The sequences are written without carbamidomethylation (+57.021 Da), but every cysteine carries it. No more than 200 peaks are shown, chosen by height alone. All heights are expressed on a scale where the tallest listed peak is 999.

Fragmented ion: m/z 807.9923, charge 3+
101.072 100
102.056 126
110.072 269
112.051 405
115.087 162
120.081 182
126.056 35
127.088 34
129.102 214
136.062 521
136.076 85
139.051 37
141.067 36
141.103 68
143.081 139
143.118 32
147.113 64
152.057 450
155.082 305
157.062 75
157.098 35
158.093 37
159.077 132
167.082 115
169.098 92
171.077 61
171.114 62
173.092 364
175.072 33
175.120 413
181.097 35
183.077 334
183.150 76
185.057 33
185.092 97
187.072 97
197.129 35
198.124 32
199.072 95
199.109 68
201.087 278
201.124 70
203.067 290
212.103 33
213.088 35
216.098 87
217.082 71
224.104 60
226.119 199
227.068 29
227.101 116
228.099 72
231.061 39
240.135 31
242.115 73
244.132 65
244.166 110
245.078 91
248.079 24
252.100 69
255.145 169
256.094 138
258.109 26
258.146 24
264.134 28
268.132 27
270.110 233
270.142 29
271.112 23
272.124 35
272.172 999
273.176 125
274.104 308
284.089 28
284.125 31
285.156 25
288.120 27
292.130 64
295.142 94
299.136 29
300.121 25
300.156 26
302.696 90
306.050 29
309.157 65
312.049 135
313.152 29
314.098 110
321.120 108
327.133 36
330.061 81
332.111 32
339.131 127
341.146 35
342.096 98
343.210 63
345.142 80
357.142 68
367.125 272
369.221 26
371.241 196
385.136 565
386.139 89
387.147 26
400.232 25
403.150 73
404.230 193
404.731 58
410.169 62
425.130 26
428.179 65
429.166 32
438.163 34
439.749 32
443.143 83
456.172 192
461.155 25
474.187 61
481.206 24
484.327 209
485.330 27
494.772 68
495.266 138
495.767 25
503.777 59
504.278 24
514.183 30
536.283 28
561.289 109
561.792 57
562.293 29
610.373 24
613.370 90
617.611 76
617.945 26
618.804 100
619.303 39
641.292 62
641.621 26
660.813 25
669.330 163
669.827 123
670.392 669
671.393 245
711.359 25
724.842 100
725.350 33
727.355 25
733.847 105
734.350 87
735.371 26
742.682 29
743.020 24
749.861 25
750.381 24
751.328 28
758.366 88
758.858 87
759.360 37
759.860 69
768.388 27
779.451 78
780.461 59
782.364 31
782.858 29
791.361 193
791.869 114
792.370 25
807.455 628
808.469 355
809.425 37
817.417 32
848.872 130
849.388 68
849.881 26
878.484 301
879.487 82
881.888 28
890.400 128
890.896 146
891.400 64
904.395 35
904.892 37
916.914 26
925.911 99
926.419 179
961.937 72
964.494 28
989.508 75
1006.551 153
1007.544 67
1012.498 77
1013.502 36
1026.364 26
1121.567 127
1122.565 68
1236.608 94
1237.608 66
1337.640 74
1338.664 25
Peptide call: EASDAAT(ph)DDETDDQAHGELVPR [99%]
PTMs: phosphorylation on T7; Formula: C93H145N28O46P; Calculated monoisotopic mass: 2420.9605 Da; Cleavages seen: 19 of 21; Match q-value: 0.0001; Protein match: Sorting nexin-41 (vsp-6, Q7SB54); Species: Neurospora crassa; Order taken from the database: E1-A2, A6-T7
What each peak is:
272.172	y2
670.392	y6
385.136	b4-18
175.120	y1
173.092	a2
183.077	b2-18
274.104	int ASD
878.484	y8
203.067	int SD
201.087	b2
110.072	immonium H
671.393	y6 isotope
270.110	b3-18
484.327	y4
371.241	y3
404.230	y7^2+
791.361	y14^2+
456.172	b5-18
926.419	y17-98^2+ isotope
255.145	y2-17
669.330	y12^2+
115.087	int AA-28
1006.551	y9
890.896	y16-98^2+ isotope
143.081	int AA
495.266	y9-17^2+
256.094	int ASD-18
159.077	int AS
848.872	y15^2+
890.400	y16-98^2+
1121.567	y10
102.056	a1
273.176	y2 isotope
669.827	y12^2+ isotope
791.869	y14^2+ isotope
314.098	int TDD-18
561.289	y10^2+
733.847	y13^2+
101.072	immonium Q
618.804	y11^2+
724.842	y13-18^2+
925.911	y17-98^2+
187.072	int DA
199.072	int TD-18
1236.608	y11
245.078	int DE
613.370	y5
386.139	b4-18 isotope
734.350	y13^2+ isotope
879.487	y8 isotope
345.142	int ASDA
989.508	y9-17
1337.640	y12
403.150	b4
217.082	int TD
494.772	y9-18^2+
1122.565	y10 isotope
1237.608	y11 isotope
891.400	y16-98^2+ 2nd isotope
474.187	b5
503.777	y9^2+
404.731	y7^2+ isotope
561.792	y10^2+ isotope
231.061	int DD
619.303	y11^2+ isotope
158.093	y1-17
141.067	int AS-18
197.129	int VP
725.350	y13-18^2+ isotope
185.057	int SD-18
175.072	int SD-28
332.111	int TDD
439.749	y8^2+
782.364	y14-18^2+
227.068	int DE-18
562.293	y10^2+ 2nd isotope
288.120	b3
485.330	y4 isotope
258.109	int DAA
300.156	int GEL
1026.364	b19^2+
461.155	int DDET
660.813	y12-17^2+
792.370	y14^2+ 2nd isotope
495.767	y9-17^2+ isotope
504.278	y9^2+ isotope
271.112	b3-18 isotope

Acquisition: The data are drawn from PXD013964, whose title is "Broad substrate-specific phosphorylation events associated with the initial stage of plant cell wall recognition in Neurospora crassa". Species: Neurospora crassa. The sample: strain: FGSC 2489; genotype: wild type; medium: Vogel's salts, pre-grown on 2% sucrose; treatment: D-xylose; dose: 2 mM; time: 2 minute; extract: IMAC phosphopeptide enrichment. Digestion enzyme: trypsin. The mass spectrometer was Q Exactive.